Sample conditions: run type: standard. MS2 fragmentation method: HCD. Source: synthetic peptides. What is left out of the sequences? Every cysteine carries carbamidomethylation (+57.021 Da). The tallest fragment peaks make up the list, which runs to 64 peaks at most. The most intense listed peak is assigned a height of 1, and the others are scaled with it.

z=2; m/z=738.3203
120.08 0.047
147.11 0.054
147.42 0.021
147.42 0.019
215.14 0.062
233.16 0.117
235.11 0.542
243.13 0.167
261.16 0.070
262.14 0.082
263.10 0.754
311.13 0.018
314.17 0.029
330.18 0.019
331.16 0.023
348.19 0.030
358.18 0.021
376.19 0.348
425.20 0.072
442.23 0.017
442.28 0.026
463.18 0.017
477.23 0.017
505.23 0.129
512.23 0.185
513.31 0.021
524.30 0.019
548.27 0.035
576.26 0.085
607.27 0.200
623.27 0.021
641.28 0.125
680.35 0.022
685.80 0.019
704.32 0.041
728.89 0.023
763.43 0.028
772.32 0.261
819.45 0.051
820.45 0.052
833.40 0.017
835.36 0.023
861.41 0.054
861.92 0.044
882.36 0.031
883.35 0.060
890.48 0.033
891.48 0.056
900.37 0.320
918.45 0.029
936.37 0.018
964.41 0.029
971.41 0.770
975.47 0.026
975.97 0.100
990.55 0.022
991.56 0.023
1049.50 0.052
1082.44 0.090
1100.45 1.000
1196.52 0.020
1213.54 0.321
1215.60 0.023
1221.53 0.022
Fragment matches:
- y9+, 1100.45
- y8+, 971.41
- b2+, 263.10
- a2+, 235.11
- b3+, 376.19
- y10+, 1213.54
- y7+, 900.37
- y6+, 772.32
- y10++, 607.27
- y4+, 512.23
- int IE, 243.13
- b4+, 505.23
- y5+, 641.28
- int FI-CO, 233.16
- y9-H2O+, 1082.44
- b5+, 576.26
- y2+, 262.14
- y3+, 425.20
- int FI, 261.16
- int IE-CO, 215.14
- y7-NH3+, 883.35
- y1+, 147.11
- immonium F, 120.08
- b6+, 704.32
- a5+, 548.27
- y7-H2O+, 882.36
- a3+, 348.19
- b8+, 964.41
- int IEA, 314.17
- b7+, 835.36
- y5-H2O+, 623.27
- b3-H2O+, 358.18
- y10-NH3+, 1196.52
- int IEAQ, 442.23
- a4+, 477.23
Possible identities:
#1 DFIEAQMESYDK 99%
PTMs: none | Formula: C64H94N14O24S | Calculated mass: 1474.6286 Da | Neutral mass: 1474.626 Da | Residues whose order the peaks leave open: D1-F2